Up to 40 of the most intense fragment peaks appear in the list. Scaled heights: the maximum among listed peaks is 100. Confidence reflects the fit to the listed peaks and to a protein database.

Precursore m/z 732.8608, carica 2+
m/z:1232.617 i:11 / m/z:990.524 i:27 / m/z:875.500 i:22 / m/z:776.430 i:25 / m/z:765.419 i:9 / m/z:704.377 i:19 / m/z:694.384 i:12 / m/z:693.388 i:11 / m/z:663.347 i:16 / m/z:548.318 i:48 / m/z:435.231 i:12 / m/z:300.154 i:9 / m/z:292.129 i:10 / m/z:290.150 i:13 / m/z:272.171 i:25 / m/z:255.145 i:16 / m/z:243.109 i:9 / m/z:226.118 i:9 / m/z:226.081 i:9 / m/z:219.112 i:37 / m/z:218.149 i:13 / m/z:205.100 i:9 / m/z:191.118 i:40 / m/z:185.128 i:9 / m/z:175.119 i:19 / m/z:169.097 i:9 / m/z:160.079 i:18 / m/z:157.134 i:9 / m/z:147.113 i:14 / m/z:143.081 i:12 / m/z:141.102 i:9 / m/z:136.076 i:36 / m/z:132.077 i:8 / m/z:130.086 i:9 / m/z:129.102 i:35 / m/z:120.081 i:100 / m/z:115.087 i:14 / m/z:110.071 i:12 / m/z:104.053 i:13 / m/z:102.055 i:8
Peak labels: 104.053 immonium M; 136.076 immonium Y; 175.119 y1; 205.100 a2; 255.145 y2-17; 272.171 y2; 435.231 y3; 548.318 y4; 663.347 y5; 776.430 y6; 875.500 y7; 990.524 y8; 1232.617 y10
Top hit: MTNQDVLDLYPR
Match confidence: 99%
Mods: none
Precursor error: -0.6 ppm
Bonds covered: 9 of 11
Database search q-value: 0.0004
Source protein: ErfK/YbiS/YcfS/YnhG family protein (HYPDE_36973, N0BF62)
Location: 168-179
Order not fixed by the main ion series: M1-T2, N3-Q4

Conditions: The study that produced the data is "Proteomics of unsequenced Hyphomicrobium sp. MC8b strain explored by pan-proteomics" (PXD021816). organism=Hyphomicrobium sp. MC8b. Enzyme: trypsin. Recorded on Q Exactive HF.